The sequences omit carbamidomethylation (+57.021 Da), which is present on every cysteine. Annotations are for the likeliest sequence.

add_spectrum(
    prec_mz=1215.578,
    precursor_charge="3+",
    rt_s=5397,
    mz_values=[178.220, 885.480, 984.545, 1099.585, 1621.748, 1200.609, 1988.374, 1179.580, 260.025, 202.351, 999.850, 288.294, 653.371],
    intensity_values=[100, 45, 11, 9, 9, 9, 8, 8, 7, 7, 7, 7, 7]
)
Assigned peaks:
885.480	y_9
984.545	y_10 +V
1099.585	y_11 +D
1200.609	y_12 +T
ID: (ac)-MDSAGQDINLNSPNK(gg)GLLSDSMTDVPVDTGVAAR
Certainty: possible
Observed mass: 3643.712 Da

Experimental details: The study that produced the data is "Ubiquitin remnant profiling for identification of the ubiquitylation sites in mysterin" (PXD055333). The material is from Homo sapiens. Sample conditions: strain: HEK293T; material: cells; genotype: mysterin wild type overexpression; extract: K-ε-GG ubiquitin remnant peptide enrichment. Peptides were produced with trypsin as the protease. Fragment spectra were generated by HCD and measured on Orbitrap Fusion Lumos.